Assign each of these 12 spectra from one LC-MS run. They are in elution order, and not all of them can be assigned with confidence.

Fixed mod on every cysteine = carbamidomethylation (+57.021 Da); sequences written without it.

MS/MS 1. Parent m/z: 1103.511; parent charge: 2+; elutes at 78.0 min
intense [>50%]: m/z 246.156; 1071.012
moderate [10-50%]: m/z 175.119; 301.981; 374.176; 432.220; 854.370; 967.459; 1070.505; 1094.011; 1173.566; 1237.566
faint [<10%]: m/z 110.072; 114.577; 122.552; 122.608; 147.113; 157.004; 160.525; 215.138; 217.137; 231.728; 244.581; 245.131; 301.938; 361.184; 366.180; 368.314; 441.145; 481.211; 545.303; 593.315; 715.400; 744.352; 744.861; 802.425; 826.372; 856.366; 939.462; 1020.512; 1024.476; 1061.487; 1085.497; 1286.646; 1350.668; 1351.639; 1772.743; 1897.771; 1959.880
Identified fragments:
110.072 → immonium H
175.119 → y1
217.137 → a2
245.131 → b2
246.156 → y2
361.184 → y3
366.180 → int. DHI
374.176 → b3
432.220 → y4
545.303 → y5
715.400 → y7
744.352 → y14²⁺
826.372 → a7
854.370 → b7
939.462 → a8
967.459 → b8
1020.512 → y10
1024.476 → b9
1070.505 → precursor-CH4SO²⁺
1071.012 → precursor-CH4SO²⁺ iso1
1094.011 → precursor-NH3²⁺
1173.566 → y12-CH4SO
1237.566 → y12
1286.646 → y13-CH4SO
1959.880 → y18
Proposed sequence: IMEIDDHIGCAM[Oxidation]SGLIADAR at M+2 (near certain)
Mods: oxidation on M12; Bond coverage: 13 of 19

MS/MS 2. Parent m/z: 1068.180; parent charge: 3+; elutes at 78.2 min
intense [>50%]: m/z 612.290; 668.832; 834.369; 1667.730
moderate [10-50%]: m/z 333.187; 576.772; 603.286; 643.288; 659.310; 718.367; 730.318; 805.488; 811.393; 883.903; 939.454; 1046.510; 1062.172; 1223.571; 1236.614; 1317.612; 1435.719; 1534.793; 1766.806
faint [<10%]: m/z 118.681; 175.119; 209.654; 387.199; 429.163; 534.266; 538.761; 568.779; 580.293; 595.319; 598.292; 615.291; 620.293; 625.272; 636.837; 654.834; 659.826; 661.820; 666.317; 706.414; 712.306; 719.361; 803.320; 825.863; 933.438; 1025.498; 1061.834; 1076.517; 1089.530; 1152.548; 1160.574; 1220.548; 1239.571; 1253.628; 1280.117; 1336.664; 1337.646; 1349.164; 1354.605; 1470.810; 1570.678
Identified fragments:
175.119 → y1
333.187 → y3
429.163 → int. PSED
538.761 → y9²⁺
576.772 → b11²⁺
595.319 → y5
603.286 → b12-H2O²⁺
612.290 → b12²⁺
615.291 → a6
620.293 → y10²⁺
625.272 → b6-H2O
643.288 → b6
659.826 → b13-H2O²⁺
666.317 → b7-CH4SO
668.832 → b13²⁺
712.306 → b7-H2O
718.367 → b14²⁺
730.318 → b7
811.393 → y7
825.863 → y14-NH3²⁺
834.369 → y14²⁺
883.903 → y15²⁺
933.438 → y16²⁺
939.454 → y8
1025.498 → y18²⁺
1046.510 → precursor-CH4SO³⁺
1061.834 → precursor-H2O³⁺
1062.172 → precursor-NH3³⁺
1076.517 → y9
1223.571 → b12
1236.614 → y22²⁺
1239.571 → y10
1280.117 → y23²⁺
1336.664 → b13
1354.605 → y11
1435.719 → b14
1534.793 → b15
1570.678 → y13
1667.730 → y14
1766.806 → y15
Proposed sequence: SLM[Oxidation]ASHSPPLDALVVPSEDYHQSEYVSAR at M+1 (near certain)
Mods: oxidation on M3; Bond coverage: 16 of 28

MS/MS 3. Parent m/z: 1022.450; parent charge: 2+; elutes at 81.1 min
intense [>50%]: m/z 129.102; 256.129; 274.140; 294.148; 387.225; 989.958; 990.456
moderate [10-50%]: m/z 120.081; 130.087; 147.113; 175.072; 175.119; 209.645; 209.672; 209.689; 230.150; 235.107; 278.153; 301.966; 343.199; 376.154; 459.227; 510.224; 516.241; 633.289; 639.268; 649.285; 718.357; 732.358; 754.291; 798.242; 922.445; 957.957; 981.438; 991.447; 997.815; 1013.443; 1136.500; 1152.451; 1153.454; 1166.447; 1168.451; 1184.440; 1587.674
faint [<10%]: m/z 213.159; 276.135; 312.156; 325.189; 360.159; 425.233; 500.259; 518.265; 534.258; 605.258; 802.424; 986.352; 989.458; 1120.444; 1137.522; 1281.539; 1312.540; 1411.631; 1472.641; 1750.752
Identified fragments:
129.102 → y1-H2O
130.087 → y1-NH3
147.113 → y1
175.072 → b2
230.150 → y2-CH4SO
256.129 → b3-H2O
274.140 → b3
276.135 → y2-H2O
294.148 → y2
343.199 → int. DVK
360.159 → int. LMD
387.225 → b4
459.227 → int. VLMD
500.259 → b5-H2O
510.224 → y4
518.265 → b5
633.289 → b6
639.268 → y5
732.358 → b7
754.291 → y6
990.456 → precursor-CH4SO²⁺
1013.443 → precursor-H2O²⁺
1120.444 → y9-CH4SO
1184.440 → y9
1312.540 → y10
1750.752 → b15
Proposed sequence: SSVLMDVKPW[Dioxidation]DDETDM[Oxidation]K (very likely)
Mods: dioxidation on W10 and oxidation on M16; Bond coverage: 12 of 16

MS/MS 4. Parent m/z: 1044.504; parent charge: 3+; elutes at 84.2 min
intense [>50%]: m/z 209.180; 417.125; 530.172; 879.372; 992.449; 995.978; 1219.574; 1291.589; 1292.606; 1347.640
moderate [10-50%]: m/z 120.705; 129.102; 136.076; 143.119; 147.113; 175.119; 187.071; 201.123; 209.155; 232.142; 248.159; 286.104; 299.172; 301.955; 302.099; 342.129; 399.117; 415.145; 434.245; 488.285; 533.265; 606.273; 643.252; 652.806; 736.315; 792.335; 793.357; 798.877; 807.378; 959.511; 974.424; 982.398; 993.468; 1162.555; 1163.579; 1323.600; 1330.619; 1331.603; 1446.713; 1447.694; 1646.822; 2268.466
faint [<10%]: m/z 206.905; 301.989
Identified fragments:
129.102 → y1-H2O
136.076 → immonium Y
147.113 → y1
187.071 → int. GE
201.123 → int. LS
248.159 → y2
299.172 → int. AVQ
302.099 → int. GDE
342.129 → b3
606.273 → y6
652.806 → b13-H2O²⁺
792.335 → y8
807.378 → b16²⁺
879.372 → y9
992.449 → y10
1162.555 → y12
1219.574 → y13
1330.619 → y14-NH3
1347.640 → y14
1446.713 → y15
Proposed sequence: EPN[Deamidated]KGVNPDEAVAYGAAVQGGILSGEGGDETK at M+1 (likely); EPNKGVN[Deamidated]PDEAVAYGAAVQGGILSGEGGDETK at M+1 (long shot); EPNKGVNPDEAVAYGAAVQGGILSGEGGDETK at M+2 (long shot)

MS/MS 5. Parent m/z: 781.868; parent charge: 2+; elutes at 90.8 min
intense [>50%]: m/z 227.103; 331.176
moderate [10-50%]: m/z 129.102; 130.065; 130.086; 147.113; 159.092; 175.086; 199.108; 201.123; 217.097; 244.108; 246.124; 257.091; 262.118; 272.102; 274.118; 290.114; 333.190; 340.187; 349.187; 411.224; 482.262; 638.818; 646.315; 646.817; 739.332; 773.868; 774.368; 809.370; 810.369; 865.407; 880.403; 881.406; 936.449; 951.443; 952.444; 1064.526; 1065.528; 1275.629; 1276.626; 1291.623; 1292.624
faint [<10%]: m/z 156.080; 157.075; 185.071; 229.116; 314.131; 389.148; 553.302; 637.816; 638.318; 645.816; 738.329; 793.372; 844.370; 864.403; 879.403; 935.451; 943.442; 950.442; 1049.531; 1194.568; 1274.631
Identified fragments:
129.102 → y1-H2O
130.086 → y1-NH3
147.113 → y1
159.092 → immonium W
246.124 → a2
274.118 → b2
331.176 → y2-H2O
349.187 → y2
879.403 → y7
950.442 → y8
Proposed sequence: WSPELAAACEVW[Oxidation]K (toss-up)

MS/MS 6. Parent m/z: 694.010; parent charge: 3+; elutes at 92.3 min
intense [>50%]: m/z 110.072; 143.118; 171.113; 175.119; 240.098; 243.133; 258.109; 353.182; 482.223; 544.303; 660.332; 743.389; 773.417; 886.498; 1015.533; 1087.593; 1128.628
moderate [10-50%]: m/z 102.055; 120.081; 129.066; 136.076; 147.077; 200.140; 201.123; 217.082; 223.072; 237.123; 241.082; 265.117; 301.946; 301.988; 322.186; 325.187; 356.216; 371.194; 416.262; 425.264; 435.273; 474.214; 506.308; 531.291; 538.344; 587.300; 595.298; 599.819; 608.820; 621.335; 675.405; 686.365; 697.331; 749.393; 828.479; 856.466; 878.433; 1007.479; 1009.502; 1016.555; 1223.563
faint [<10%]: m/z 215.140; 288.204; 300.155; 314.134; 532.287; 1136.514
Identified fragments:
102.055 → immonium E
120.081 → immonium F
175.119 → y1
300.155 → int. DAI
322.186 → y2
435.273 → y3
474.214 → b4
506.308 → y4
587.300 → b5
621.335 → y5
686.365 → b6
697.331 → y12²⁺
743.389 → b7
749.393 → y6
828.479 → a8
856.466 → b8
878.433 → y7
1007.479 → y8
1136.514 → y9
1223.563 → y10
Proposed sequence: RAMDIVGISEEEQDAIFR at M+1 (near certain)
Mods: none; Bond coverage: 14 of 17

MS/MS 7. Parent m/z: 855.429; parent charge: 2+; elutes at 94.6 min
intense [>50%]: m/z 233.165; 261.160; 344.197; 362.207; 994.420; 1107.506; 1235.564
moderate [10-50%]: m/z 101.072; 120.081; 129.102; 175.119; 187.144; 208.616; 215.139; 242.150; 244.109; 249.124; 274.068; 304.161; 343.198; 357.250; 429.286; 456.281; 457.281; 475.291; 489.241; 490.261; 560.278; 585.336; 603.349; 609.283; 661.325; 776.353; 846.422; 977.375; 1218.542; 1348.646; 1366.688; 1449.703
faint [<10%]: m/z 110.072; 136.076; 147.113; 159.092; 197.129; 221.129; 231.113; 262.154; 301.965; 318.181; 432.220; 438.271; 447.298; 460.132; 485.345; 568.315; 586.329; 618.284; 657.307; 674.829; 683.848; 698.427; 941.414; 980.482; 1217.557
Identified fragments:
101.072 → immonium Q
120.081 → immonium F
159.092 → immonium W
175.119 → y1
187.144 → int. TL-CO
197.129 → int. TL-H2O
215.139 → int. TL
221.129 → int. FT-CO
231.113 → int. FT-H2O
233.165 → a2
242.150 → int. LQ
249.124 → int. FT
261.160 → b2
304.161 → y2
343.198 → int. TLQ
344.197 → b3-H2O
362.207 → b3
432.220 → y3
447.298 → a4
456.281 → int. TLQI
457.281 → b4-H2O
475.291 → b4
489.241 → y4
560.278 → y5
585.336 → b5-H2O
586.329 → b5-NH3
603.349 → b5
609.283 → y10-H2O²⁺
618.284 → y10²⁺
661.325 → y6
674.829 → y11²⁺
698.427 → b6-H2O
776.353 → y7
846.422 → precursor-H2O²⁺
994.420 → y8
1107.506 → y9
1217.557 → y10-H2O
1218.542 → y10-NH3
1235.564 → y10
1348.646 → y11
1449.703 → y12
Proposed sequence: IFTLQIW[Dioxidation]DTAGQER (toss-up); LFTLQIW[Dioxidation]DTAGQER (long shot)

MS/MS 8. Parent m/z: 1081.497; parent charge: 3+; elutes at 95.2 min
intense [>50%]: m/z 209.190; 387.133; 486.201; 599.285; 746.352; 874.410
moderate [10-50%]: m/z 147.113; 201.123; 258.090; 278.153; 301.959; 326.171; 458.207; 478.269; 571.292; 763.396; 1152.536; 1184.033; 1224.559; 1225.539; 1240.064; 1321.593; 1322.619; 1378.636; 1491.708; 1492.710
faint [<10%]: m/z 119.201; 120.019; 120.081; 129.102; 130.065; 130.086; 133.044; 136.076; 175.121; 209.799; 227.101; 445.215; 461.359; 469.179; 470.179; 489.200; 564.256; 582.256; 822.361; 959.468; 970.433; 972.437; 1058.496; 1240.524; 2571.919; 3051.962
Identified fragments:
120.081 → immonium F
129.102 → y1-H2O
130.086 → y1-NH3
133.044 → a1
136.076 → immonium Y
147.113 → y1
201.123 → int. SI
227.101 → int. PE
258.090 → b2
278.153 → y2
326.171 → int. PEV
387.133 → b3
458.207 → a4
478.269 → y4
486.201 → b4
571.292 → a5
599.285 → b5
746.352 → b6
874.410 → b7
1058.496 → b9
1184.033 → y21²⁺
1224.559 → y10
1321.593 → y23²⁺
1491.708 → y13
1492.710 → y13 iso1
Proposed sequence: CPEVLFQPSM[Oxidation]IGMENPGIHETTYN[Deamidated]SIMK at M+2 (very likely)
Mods: oxidation on M10 and deamidation on N24; Bond coverage: 12 of 27

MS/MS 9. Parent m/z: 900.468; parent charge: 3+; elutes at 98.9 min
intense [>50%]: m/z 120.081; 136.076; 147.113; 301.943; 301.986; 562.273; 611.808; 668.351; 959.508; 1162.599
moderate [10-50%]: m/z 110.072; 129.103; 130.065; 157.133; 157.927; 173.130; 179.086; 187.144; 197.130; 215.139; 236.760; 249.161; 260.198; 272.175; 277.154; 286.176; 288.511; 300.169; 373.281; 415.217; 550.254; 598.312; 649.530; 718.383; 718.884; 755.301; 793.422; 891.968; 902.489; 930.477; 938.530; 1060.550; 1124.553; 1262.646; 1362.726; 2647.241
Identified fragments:
110.072 → immonium H
129.103 → y1-H2O
136.076 → immonium Y
147.113 → y1
187.144 → y3²⁺
249.161 → a2
260.198 → y2
277.154 → b2
300.169 → y5-H2O²⁺
373.281 → y3
562.273 → b9²⁺
611.808 → b10²⁺
668.351 → b11²⁺
902.489 → y8
959.508 → y9
1060.550 → y10
1262.646 → y12
Proposed sequence: YLVQHHMVDVIVTTTGGVEEDLIK at M+3 (very likely)
Mods: none; Bond coverage: 11 of 23

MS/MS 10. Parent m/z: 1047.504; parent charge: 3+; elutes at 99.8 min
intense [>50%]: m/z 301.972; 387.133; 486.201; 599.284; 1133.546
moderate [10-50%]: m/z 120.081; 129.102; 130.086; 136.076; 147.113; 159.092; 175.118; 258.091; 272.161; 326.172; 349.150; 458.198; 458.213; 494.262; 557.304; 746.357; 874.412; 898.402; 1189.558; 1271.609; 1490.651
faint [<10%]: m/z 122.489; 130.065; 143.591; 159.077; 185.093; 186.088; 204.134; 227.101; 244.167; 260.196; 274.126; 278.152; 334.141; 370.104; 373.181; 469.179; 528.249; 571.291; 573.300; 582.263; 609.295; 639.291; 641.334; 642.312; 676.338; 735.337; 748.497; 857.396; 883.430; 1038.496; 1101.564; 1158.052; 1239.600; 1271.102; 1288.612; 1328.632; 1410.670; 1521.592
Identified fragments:
120.081 → immonium F
129.102 → y1-H2O
130.086 → y1-NH3
136.076 → immonium Y
147.113 → y1
185.093 → int. PS
227.101 → int. PE
258.091 → b2
326.172 → int. PEV
387.133 → b3
486.201 → b4
494.262 → y4
571.291 → a5
599.284 → b5
609.295 → y5
746.357 → b6
857.396 → b7-NH3
874.412 → b7
898.402 → y16-NH3²⁺
1133.546 → y21²⁺
1271.102 → y23²⁺
1271.609 → y23²⁺ iso1
1410.670 → y12
Proposed sequence: CPEVLFQPSLVGMEAAGIHETTYN[Deamidated]SIM[Oxidation]K at M+1 (very likely)
Mods: deamidation on N24 and oxidation on M27; Bond coverage: 10 of 27

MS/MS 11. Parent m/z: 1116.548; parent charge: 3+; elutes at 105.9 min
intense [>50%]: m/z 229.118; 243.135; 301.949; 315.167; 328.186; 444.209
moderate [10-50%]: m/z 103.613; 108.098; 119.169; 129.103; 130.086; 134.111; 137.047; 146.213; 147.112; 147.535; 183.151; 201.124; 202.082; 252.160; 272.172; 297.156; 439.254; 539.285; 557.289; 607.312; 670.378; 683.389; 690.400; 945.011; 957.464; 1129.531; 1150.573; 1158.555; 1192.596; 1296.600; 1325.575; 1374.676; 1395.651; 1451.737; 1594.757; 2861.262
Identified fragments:
129.103 → y1-H2O
130.086 → y1-NH3
147.112 → y1
202.082 → b2
297.156 → b3-H2O
315.167 → b3
444.209 → b4
539.285 → b5-H2O
557.289 → b5
607.312 → y5
670.378 → b6
957.464 → y17²⁺
1129.531 → y20²⁺
1150.573 → y10
Proposed sequence: NSLELLSSMLNTEGKPNHTEDDLTVSLMEK at M+2 (very likely)
Mods: none; Bond coverage: 10 of 29

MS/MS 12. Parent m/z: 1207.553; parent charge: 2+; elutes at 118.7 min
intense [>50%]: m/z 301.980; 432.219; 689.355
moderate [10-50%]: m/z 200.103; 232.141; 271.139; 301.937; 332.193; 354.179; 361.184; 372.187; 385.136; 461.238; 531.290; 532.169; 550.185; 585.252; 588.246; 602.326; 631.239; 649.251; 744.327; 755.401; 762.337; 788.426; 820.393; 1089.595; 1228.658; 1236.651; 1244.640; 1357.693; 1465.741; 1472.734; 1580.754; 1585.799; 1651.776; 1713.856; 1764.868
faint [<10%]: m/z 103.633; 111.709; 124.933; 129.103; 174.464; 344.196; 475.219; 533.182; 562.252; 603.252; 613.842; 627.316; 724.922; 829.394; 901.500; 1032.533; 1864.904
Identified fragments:
232.141 → y2
361.184 → y3
385.136 → b4-H2O
432.219 → y4
475.219 → int. DM[Oxidation]VL
531.290 → y5
532.169 → b5-H2O
550.185 → b5
585.252 → b6-CH4SO
602.326 → y6
631.239 → b6-H2O
649.251 → b6
689.355 → y7
744.327 → b7-H2O
762.337 → b7
788.426 → y8
901.500 → y9
1089.595 → y11
1236.651 → y12
1465.741 → y14
1580.754 → y15
1651.776 → y16
1764.868 → y17
Proposed sequence: EASDM[Oxidation]VLADDNFSTIVSAVAEGR at M+1 (very likely)
Mods: oxidation on M5; Bond coverage: 15 of 22

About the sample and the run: Sampled organism(s): Arabidopsis thaliana. Experimental condition: strain: Columbia-0; genotype: wild type. Digestion: trypsin. Instrument and fragmentation method: Q Exactive HF, HCD.